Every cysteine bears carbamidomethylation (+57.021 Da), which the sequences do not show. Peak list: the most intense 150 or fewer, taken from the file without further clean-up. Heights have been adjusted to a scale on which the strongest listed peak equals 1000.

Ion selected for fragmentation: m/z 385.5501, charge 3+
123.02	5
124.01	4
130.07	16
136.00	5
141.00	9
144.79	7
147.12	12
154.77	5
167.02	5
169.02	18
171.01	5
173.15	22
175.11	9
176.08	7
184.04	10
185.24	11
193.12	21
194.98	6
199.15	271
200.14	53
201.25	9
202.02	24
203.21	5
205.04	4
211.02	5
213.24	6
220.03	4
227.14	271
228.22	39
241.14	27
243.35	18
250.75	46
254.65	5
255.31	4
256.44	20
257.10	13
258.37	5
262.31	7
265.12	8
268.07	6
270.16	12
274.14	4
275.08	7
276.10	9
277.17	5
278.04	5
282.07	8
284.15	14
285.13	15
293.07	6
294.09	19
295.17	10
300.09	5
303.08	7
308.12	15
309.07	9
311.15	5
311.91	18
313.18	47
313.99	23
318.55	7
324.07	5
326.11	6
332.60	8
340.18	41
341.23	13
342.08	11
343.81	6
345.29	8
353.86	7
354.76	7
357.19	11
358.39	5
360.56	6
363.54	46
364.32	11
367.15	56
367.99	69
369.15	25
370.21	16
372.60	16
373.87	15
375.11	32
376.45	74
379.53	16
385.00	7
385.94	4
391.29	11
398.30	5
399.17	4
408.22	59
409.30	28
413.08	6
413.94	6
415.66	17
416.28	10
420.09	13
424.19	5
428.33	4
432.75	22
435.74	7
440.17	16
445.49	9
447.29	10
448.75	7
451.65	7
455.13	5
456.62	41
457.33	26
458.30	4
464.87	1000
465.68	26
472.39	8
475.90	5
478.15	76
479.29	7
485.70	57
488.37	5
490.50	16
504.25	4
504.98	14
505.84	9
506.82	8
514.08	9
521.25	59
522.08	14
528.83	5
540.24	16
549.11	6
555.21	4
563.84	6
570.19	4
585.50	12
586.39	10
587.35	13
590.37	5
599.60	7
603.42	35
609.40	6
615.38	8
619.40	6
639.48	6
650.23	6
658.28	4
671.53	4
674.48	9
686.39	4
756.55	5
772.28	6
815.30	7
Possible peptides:
#1 IILAEVM[Oxidation]GHR	99%
Molecular formula: C50H87N15O14S; Theoretical neutral mass: 1153.6278 Da; Share of listed intensity explained: 47%; Backbone bonds with an ion: 3 of 9; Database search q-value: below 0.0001; Protein's organism: Cutibacterium granulosum; Measured neutral mass: 1153.628 Da; Residues whose order the peaks leave open: A4-R10
What each peak is: a2 199.15, b2 227.14, b3 340.18, y7²⁺ 408.22, y8²⁺ 464.87, y9²⁺ 521.25

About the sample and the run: Sample: Cutibacterium granulosum DSM 20700. The peptides result from digestion with trypsin. For these measurements the instrument was Orbitrap Fusion Lumos and fragmentation was done by CID. Expect fragment mass errors of up to 0.5 m/z.